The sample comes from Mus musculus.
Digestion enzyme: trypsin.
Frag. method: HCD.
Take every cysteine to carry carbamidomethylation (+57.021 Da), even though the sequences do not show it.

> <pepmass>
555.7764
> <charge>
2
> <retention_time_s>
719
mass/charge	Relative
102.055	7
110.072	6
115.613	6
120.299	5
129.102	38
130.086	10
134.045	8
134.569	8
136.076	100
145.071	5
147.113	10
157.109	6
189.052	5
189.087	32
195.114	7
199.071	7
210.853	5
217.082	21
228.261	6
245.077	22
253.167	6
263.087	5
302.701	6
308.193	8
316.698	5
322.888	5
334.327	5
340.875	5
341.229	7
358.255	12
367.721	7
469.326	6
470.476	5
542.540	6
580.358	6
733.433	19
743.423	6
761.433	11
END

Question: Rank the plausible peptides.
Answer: RLAKYESED (confidence 99%)

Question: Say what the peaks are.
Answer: 102.06 = immonium E, 134.05 = y1+, 136.08 = immonium Y, 245.08 = y2-H2O+, 253.17 = b2-NH3+, 263.09 = y2+, 316.70 = b5++, 341.23 = b3+, 469.33 = b4+, 733.43 = a6+, 743.42 = b6-H2O+, 761.43 = b6+

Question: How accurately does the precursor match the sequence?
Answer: Calculation gives m/z 555.7749, hence an error of +2.6 ppm.

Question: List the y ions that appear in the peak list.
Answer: y1 and y2.